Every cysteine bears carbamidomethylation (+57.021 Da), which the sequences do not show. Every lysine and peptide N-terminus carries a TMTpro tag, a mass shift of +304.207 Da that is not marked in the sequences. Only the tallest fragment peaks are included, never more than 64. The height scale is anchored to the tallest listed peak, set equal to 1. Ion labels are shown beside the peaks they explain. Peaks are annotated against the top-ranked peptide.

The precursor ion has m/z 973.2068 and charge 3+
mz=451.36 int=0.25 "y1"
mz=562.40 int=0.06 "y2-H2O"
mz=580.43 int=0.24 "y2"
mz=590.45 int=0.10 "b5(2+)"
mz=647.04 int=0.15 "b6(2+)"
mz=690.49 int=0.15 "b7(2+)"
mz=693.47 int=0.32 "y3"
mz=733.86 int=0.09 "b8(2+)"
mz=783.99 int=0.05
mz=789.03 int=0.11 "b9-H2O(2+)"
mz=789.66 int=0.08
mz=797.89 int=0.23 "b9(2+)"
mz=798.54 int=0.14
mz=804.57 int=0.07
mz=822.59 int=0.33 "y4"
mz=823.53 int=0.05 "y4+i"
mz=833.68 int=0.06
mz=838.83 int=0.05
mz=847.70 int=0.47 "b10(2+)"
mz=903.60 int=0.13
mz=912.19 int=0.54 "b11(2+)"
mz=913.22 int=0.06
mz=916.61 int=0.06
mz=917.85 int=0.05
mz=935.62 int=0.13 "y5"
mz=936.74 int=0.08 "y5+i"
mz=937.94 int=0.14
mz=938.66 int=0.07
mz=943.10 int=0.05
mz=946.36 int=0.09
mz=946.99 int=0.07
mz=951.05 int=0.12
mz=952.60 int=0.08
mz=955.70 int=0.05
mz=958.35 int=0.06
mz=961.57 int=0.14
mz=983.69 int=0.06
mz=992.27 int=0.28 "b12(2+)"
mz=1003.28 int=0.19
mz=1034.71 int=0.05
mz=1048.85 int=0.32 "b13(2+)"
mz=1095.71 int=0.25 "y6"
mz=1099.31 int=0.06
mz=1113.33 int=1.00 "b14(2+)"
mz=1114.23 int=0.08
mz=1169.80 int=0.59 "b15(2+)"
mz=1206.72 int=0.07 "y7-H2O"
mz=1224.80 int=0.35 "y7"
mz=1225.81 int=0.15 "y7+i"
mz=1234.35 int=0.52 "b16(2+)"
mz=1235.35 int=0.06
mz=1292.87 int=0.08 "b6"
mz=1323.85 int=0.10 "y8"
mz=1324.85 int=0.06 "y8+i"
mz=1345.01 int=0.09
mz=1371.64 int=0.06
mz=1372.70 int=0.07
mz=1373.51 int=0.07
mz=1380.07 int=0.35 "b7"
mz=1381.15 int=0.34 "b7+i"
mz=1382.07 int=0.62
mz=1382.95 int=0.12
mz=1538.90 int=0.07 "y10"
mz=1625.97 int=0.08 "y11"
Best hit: AKEQNLSSQVECLELEK
Certainty: 99%
Modified residues: only the fixed ones | Elemental formula: C107[13C]21H216N26[15N]6O41S | Mass error: -2.1 ppm | Explained intensity: 71% | Cleavages seen: 12 of 16 | From protein: Centromere protein F (CENPF, P49454) | Protein positions: 2466-2482 | Taxon: Homo sapiens | Precursor neutral mass: 2916.599 Da | Stretches of unproven order: A1-N5

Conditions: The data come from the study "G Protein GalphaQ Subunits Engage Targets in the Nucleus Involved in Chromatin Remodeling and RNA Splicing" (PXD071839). The sample under study is from Homo sapiens. Sample details: strain: HEK293A; material: cells; extract: streptavidin pulldown of biotinylated proteins; multiplexed conditions: Galphaq(Q209L)-TurboID, Galphaq(wild type)-TurboID, TurboID-CaaX control. The peptides come from proteins digested with trypsin. How were the spectra acquired? On Orbitrap Fusion, using CID. Fragment tolerance: 0.5 m/z.